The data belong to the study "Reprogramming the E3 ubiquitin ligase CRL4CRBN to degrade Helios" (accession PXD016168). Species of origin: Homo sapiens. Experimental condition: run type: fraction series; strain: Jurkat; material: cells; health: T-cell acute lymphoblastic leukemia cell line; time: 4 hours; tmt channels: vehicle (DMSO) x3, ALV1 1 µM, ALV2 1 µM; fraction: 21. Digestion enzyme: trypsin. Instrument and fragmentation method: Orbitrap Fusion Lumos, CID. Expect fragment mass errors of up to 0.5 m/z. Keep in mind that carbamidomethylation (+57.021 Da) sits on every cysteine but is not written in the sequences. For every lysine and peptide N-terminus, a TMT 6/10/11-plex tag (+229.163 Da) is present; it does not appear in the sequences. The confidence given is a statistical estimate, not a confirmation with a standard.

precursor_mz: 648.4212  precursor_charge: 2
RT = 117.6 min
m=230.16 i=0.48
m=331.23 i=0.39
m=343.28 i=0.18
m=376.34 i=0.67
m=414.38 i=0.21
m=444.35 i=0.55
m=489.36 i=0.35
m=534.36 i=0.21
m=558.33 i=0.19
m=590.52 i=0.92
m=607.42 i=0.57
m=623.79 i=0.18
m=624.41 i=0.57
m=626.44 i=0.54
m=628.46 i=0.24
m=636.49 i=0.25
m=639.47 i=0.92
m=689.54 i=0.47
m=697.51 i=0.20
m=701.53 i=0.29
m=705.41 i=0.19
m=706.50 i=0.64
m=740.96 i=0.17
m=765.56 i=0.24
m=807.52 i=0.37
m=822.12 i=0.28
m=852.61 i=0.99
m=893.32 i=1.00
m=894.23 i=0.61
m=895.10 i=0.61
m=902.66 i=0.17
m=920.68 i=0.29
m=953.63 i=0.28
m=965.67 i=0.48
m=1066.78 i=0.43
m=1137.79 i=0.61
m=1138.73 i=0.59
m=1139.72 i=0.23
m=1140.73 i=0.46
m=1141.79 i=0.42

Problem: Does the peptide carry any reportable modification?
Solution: Nope.

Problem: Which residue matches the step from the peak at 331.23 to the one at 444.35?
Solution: The distance between the peaks is 113.12, which fits the residue mass of leucine or isoleucine (L/I), 113.08.

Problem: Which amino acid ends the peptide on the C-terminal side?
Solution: Lysine (K)

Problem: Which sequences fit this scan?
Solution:
1. TIYVTLK (prob. 99%)

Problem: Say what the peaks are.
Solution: y5 = 852.61 | y3 = 590.52 | precursor-18^2+ = 639.47 | y1 = 376.34 | b4 = 706.50 | b3 = 607.42 | b2 = 444.35 | y6 = 965.67 | y4 = 689.54 | b1 = 331.23 | b5 = 807.52 | y2 = 489.36 | b6 = 920.68 | b6-18 = 902.66